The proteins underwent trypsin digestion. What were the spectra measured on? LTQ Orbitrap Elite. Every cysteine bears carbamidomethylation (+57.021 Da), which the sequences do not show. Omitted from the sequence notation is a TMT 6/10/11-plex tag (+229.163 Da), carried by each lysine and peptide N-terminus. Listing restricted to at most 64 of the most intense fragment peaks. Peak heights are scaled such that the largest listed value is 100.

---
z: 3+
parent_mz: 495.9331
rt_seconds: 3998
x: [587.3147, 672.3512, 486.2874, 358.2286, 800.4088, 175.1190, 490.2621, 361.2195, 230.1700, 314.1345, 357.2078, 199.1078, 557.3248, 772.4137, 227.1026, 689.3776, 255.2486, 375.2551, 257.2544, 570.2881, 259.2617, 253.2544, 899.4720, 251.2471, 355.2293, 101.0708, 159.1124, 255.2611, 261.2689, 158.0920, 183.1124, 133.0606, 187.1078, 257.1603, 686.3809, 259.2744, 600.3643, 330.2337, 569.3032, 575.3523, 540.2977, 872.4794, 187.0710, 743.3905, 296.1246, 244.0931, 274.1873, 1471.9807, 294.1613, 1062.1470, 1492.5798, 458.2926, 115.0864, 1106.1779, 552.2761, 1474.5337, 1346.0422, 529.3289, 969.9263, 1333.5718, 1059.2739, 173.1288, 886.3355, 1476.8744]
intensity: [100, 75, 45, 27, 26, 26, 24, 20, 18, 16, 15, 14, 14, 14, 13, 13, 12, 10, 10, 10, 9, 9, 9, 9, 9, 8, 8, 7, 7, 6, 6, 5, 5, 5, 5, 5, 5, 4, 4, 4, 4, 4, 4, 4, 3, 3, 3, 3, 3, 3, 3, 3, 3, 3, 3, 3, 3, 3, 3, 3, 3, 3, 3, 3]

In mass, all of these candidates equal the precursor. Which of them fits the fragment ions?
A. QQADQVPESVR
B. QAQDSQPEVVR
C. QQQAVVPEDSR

Choice A (QQADQVPESVR). Ion matches (b and y): 13 for A, 5 for B and 3 for C.

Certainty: 99%
Fragment annotation: 101.0708 is imm(Q), 158.0920 is y1-NH3, 159.1124 is internal-SV-CO, 175.1190 is y1, 187.0710 is internal-AD, 187.1078 is internal-SV, 199.1078 is internal-PE-CO, 227.1026 is internal-PE, 230.1700 is cleaved tag, 244.0931 is internal-DQ, 257.1603 is y2-NH3, 274.1873 is y2, 294.1613 is y5++, 296.1246 is internal-PES-H2O, 314.1345 is internal-PES, 330.2337 is a1, 358.2286 is b1, 361.2195 is y3, 458.2926 is a2, 486.2874 is b2, 490.2621 is y4, 529.3289 is a3, 540.2977 is b3-NH3, 557.3248 is b3, 569.3032 is y5-H2O, 570.2881 is y5-NH3, 587.3147 is y5, 672.3512 is b4, 686.3809 is y6, 772.4137 is a5, 800.4088 is b5, 899.4720 is b6